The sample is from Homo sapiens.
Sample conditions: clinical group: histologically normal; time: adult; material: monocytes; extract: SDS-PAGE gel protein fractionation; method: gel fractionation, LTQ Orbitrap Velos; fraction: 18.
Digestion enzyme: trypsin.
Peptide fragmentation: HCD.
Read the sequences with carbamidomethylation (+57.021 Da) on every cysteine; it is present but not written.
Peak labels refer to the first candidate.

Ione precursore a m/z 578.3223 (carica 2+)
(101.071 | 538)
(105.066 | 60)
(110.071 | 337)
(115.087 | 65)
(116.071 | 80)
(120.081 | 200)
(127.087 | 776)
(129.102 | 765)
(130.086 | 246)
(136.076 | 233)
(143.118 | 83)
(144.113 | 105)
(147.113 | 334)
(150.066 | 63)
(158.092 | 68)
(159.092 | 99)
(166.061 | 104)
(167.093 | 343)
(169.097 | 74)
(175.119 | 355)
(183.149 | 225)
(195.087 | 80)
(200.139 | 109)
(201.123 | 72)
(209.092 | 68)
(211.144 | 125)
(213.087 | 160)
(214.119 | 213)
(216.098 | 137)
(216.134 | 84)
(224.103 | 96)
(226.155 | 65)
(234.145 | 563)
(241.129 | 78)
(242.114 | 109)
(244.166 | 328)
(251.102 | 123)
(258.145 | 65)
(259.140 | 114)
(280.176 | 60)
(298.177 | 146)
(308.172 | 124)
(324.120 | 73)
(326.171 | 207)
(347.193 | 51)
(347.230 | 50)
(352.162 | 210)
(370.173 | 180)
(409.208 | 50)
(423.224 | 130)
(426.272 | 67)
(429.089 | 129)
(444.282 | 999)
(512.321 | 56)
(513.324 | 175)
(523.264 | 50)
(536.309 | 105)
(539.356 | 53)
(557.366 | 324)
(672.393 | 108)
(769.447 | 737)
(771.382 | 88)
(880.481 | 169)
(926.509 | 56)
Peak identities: 444.282 y4, 129.102 y1-H2O, 769.447 y7, 234.145 y2, 101.071 imm. Q, 147.113 y1, 557.366 y5, 130.086 y1-NH3, 326.171 PDL internal, 370.173 b3-NH3, 880.481 y8-NH3, 298.177 PIS internal, 423.224 PDLP internal, 259.140 b2, 242.114 b2-NH3, 672.393 y6, 536.309 PDLPI internal, 144.113 a1, 216.134 y2-H2O, 241.129 b2-H2O, 426.272 y4-H2O, 539.356 y5-H2O, 347.230 y3
Top candidate: (carb)-KSQPDLPISK
ID confidence: 0.99
Modified residues: carbamylation on the N-terminus; Elemental formula: C50H86N14O17; Calculated mass: 1154.6295 Da; Mass error: +0.4 ppm; Share of listed intensity explained: 51%; Cleavages seen: 8 of 9; Taxon: Homo sapiens